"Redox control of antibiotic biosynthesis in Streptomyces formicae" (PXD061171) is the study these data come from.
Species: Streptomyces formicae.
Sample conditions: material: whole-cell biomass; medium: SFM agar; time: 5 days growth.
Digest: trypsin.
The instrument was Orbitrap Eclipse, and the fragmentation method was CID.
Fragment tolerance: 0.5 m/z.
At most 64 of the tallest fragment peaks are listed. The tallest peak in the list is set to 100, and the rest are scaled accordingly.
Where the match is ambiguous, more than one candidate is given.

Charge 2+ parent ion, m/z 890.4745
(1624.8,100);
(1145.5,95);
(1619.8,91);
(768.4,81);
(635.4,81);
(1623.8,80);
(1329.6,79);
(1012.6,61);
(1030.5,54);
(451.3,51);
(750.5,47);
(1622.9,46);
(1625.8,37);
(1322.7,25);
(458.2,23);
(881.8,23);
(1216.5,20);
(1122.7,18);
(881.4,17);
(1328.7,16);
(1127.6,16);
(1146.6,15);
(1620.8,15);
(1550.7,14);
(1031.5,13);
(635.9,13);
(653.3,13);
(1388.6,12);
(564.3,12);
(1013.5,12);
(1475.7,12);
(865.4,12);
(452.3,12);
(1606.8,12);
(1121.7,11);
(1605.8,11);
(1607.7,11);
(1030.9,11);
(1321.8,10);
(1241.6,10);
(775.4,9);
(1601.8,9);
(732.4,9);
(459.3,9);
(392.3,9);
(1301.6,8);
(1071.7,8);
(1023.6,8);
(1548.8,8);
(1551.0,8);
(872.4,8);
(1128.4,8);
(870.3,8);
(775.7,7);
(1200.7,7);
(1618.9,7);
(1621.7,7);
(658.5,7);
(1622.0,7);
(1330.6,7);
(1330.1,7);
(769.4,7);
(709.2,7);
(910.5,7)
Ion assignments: y1 +K[TMTpro] (451.3) | y3 +AI (635.4) | y4 +D (750.5) | y5 +D (865.4) | y6 +F (1012.6) | y7 +D (1127.6) | y8 +N (1241.6) | y9 +F (1388.6) | b1 +[TMTpro]-S (392.3) | b3 +FN (653.3) | b4 +D (768.4) | b6 +FD (1030.5) | b7 +D (1145.5) | b8 +A (1216.5) | b9 +I (1329.6) | y4-H2O (732.4) | a9 (1301.6) | y2 or y7++ (564.3) | prec-H2O++ (881.8) | y1 iso1 (452.3) | b4 iso1 (769.4) | b7 iso1 (1146.6)
Possible sequences:
  [TMTpro]-SFNDFDDAIK[TMTpro] - 99%
Theoretical neutral mass: 1778.9336 Da; Precursor mass error: +0.5 ppm; Matched intensity: 49%; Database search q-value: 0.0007; Source protein: Aldehyde dehydrogenase (KY5_0560, A0A291Q245); Location: 413-422; Organism: Streptomyces formicae